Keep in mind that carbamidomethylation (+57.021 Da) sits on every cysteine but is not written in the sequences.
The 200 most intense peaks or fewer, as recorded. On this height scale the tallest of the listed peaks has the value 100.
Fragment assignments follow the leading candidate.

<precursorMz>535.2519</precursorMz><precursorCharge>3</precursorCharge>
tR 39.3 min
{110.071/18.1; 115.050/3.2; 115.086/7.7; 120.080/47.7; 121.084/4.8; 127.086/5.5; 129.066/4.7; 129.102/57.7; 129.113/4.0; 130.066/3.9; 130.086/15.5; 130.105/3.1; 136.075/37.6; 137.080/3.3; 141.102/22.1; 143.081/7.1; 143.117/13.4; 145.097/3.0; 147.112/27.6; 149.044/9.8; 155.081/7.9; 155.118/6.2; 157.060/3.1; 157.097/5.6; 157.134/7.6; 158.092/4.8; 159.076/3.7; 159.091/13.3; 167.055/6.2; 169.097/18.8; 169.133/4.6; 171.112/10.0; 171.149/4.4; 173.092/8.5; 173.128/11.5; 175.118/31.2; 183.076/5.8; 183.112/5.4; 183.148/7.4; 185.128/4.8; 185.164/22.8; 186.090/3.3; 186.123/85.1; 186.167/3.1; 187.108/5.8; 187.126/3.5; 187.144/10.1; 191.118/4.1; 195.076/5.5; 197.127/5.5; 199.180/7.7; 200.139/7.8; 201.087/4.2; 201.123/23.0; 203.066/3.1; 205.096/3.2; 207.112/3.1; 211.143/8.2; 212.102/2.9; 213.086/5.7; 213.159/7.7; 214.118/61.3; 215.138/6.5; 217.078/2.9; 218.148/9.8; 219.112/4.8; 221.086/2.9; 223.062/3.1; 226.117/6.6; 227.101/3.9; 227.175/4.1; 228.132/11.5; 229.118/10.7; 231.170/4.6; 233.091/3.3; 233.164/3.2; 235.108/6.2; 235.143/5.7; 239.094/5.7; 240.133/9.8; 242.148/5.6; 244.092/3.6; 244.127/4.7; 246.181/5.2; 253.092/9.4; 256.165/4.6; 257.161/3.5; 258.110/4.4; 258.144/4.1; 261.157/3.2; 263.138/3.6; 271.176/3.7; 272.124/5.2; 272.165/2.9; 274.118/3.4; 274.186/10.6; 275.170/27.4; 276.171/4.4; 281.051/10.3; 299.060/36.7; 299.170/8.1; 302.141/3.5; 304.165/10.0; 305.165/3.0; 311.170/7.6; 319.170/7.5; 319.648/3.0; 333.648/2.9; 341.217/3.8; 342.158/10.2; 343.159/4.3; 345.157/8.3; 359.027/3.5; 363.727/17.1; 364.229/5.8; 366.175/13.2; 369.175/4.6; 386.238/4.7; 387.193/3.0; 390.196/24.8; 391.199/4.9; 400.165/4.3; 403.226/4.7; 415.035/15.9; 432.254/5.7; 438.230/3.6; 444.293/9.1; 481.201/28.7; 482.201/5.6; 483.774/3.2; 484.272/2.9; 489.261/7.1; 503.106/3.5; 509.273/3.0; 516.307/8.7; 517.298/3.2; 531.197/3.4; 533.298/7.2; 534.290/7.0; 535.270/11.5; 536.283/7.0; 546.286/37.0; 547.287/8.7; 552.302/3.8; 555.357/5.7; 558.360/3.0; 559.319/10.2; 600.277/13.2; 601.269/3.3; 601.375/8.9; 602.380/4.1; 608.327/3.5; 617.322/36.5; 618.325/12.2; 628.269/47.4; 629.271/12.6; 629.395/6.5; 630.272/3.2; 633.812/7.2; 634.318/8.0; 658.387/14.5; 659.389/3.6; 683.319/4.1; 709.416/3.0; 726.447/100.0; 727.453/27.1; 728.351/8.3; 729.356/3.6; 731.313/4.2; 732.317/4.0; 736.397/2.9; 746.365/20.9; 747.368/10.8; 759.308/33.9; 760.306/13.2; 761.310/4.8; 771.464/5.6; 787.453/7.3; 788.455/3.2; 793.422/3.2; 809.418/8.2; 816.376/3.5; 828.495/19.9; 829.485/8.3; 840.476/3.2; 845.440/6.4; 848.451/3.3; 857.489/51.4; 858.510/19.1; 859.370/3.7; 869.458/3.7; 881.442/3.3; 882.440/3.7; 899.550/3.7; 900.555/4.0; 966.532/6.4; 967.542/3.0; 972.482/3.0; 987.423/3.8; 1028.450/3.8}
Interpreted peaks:
H immonium 110.07
F immonium 120.08
F immonium isotope 121.08
y1-H2O 129.10
y1-NH3 130.09
y1 147.11
y2-H2O 200.14
a2 201.12
y2 218.15
int. AGV 228.13
b2 229.12
int. DGA 244.09
y3-H2O 257.16
y3-NH3 258.14
int. GVD 272.12
y3 275.17
y3 isotope 276.17
int. AGVD 343.16
b3 366.18
y4 390.20
y4 isotope 391.20
b4 481.20
b4 isotope 482.20
y5 489.26
int. HDFM 531.20
y6 546.29
y6 isotope 547.29
a5 600.28
y7 617.32
y7 isotope 618.33
b5 628.27
b5 isotope 629.27
b5 2nd isotope 630.27
y8-H2O 728.35
y8-H2O isotope 729.36
a6 731.31
a6 isotope 732.32
y8 746.37
y8 isotope 747.37
b6 759.31
b6 isotope 760.31
b6 2nd isotope 761.31
y9 845.44
b8 987.42
ID: DIHDFMVEAGVDGAK
Match confidence: 0.99
Modifications: none
Molecular formula: C69H106N18O24S
Theoretical neutral mass: 1602.7348 Da
Mass error: -0.6 ppm
Bond coverage: 13 of 14
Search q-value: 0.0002
Observed mass: 1602.734 Da
Probably co-isolated: NVMPLLEVR [z=2] - y1 175.12, b2 214.12, y2 274.19, b3 345.16, y3 403.23, y5 629.40, y6 726.45, y7 857.49

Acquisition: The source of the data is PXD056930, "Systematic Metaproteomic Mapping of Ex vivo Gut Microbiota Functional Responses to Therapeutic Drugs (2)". Conditions of this sample: organism: human gut metagenome; material: feces (ex vivo cultured gut microbiota). Peptides were produced with trypsin as the protease. Measured on Orbitrap Exploris 480 (HCD).